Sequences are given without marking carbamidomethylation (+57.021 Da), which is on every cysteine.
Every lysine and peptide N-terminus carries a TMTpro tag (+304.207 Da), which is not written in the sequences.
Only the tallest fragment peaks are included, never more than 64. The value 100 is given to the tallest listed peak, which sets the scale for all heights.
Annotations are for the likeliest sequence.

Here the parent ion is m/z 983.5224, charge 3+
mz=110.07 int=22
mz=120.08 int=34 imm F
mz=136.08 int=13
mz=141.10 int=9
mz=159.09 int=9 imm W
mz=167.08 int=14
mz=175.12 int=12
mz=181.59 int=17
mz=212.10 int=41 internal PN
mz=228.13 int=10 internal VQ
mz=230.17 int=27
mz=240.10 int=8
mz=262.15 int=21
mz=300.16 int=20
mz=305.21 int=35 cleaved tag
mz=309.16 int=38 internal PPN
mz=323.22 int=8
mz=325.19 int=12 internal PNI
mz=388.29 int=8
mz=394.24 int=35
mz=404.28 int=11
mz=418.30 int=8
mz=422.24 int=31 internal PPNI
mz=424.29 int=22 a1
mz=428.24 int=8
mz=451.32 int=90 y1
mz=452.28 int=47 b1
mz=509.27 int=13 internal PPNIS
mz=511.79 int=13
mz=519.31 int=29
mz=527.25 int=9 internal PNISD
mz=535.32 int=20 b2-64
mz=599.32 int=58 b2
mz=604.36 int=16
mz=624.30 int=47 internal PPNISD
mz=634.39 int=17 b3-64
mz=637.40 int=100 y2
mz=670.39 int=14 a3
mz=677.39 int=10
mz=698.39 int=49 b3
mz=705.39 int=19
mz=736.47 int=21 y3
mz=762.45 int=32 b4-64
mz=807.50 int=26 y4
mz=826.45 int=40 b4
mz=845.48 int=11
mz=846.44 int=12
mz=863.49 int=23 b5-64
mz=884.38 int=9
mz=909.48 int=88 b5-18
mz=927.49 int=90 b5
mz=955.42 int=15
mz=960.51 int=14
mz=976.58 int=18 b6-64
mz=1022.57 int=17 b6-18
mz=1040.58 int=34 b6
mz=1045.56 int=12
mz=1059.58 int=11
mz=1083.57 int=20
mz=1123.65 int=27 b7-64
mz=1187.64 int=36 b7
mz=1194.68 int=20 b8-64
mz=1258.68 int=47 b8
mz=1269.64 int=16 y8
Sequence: FM[+15.9949]VQTIFAPPNISDMEAVWK (confidence 99%)
Precursor error: -0.7 ppm | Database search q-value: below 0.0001 | Order not shown by the fragments: P9-I12, S13-E16

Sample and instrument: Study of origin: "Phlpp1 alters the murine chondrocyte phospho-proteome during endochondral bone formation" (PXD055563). This one is from Mus musculus. The sample: material: chondrocytes; extract: total protein (unenriched); fraction: 05. Proteins were proteolysed with trypsin. Instrument | Orbitrap Fusion Lumos.